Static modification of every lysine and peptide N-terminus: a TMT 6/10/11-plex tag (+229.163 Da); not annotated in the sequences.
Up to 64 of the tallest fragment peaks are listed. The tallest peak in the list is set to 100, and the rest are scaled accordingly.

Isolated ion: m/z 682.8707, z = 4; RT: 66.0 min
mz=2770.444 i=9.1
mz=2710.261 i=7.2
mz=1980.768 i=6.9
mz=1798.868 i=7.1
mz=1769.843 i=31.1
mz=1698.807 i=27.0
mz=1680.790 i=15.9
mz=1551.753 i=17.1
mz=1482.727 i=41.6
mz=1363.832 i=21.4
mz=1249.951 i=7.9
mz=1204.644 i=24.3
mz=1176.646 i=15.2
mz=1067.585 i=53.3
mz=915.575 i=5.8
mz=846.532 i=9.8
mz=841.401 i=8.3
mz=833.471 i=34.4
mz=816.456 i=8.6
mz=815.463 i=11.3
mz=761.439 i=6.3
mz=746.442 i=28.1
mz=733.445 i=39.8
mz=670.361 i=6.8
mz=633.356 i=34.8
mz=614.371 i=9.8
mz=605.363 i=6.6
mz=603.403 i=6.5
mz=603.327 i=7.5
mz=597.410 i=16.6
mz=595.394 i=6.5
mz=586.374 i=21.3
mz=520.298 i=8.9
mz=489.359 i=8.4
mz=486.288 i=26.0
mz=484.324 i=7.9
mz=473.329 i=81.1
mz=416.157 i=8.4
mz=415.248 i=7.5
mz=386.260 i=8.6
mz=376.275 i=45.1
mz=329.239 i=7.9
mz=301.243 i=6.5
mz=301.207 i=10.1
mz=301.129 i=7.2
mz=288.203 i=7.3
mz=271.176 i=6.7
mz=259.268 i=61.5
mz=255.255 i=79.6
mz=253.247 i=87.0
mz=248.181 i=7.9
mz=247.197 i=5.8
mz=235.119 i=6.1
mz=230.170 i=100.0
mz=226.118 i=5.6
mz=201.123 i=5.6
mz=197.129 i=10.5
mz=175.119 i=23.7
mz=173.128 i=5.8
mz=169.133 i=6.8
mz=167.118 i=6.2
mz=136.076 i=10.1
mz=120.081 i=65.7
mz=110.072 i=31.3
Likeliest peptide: ANAFLSPHHYDSEAILFN[-17.0265]IK - 0.65
Peak annotations: 376.275 y(1), 489.359 y(2), 586.374 y(3), 733.445 y(4), 846.532 y(5), 301.207 b(1), 415.248 b(2), 486.288 b(3), 633.356 b(4), 746.442 b(5), 833.471 b(6), 1067.585 b(8), 1204.644 b(9), 1482.727 b(11), 1698.807 b(13), 1769.843 b(14), 815.463 b(6)-H2O, 1551.753 b(12)-H2O, 1680.790 b(13)-H2O, 841.401 b(13)-NH3 2+, 605.363 a(4), 1176.646 a(9), 173.128 internal LS-CO, 201.123 internal LS, 235.119 internal PH, 301.129 internal HY, 416.157 internal HYD, 110.072 Imm-H, 120.081 Imm-F, 136.076 Imm-Y, 230.170 whole tag

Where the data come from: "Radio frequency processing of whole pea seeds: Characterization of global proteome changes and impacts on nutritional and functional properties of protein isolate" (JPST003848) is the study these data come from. The sample was sourced from Lathyrus oleraceus subsp. oleraceus. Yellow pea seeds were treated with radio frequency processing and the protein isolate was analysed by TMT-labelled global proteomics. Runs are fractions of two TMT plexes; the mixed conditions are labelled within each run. Sample details: material: seed protein isolate. Cleavage enzyme: trypsin. Tandem mass spectra were obtained on Q Exactive.